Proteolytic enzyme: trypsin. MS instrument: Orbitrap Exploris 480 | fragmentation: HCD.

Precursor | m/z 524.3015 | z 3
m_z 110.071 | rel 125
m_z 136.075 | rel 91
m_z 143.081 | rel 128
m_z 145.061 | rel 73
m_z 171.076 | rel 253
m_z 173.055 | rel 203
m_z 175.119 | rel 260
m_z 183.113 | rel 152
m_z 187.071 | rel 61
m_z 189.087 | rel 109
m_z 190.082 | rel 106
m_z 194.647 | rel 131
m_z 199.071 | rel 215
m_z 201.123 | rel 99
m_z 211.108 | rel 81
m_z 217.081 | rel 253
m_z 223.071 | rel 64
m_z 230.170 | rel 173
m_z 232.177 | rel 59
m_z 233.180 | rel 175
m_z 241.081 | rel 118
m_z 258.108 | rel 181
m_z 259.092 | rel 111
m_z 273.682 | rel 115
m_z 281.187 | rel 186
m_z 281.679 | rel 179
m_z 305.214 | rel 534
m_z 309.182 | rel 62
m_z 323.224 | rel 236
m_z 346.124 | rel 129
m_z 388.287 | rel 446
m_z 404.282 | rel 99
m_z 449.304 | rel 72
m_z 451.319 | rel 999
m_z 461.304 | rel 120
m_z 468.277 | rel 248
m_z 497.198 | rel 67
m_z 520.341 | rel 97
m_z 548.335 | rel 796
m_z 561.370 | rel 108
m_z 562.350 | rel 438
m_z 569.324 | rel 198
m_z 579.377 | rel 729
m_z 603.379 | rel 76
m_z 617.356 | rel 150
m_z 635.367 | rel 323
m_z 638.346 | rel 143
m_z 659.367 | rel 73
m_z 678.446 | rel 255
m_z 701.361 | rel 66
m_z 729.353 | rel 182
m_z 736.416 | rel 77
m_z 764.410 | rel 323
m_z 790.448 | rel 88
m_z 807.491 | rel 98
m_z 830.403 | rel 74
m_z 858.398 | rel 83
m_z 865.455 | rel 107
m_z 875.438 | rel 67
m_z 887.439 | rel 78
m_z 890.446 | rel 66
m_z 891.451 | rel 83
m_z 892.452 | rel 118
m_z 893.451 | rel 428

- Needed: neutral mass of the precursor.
  The calculation (m/z − 1.00728) × 3 returns 1569.883 Da.

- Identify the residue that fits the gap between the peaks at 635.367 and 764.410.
  A residue mass of 129.043, that of glutamate (E), matches the observed gap of 129.043.

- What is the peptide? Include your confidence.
  1. DK[TMTpro]SEEVQK[TMTpro] [0.99]

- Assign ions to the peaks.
  internal-SE-28 (189.087) | internal-SE-18 (199.071) | internal-SE (217.081) | internal-EE-18 (241.081) | internal-EE (259.092) | y2-17(2+) (281.679) | whole tag (305.214) | b3-18(2+) (309.182) | internal-SEE (346.124) | y1 (451.319) | a2 (520.341) | b2 (548.335) | y2-18 (561.370) | y2-17 (562.350) | y2 (579.377) | b3-18 (617.356) | b3 (635.367) | y3 (678.446) | a4 (736.416) | b4 (764.410) | y4 (807.491) | a5 (865.455) | b5-18 (875.438) | b5 (893.451)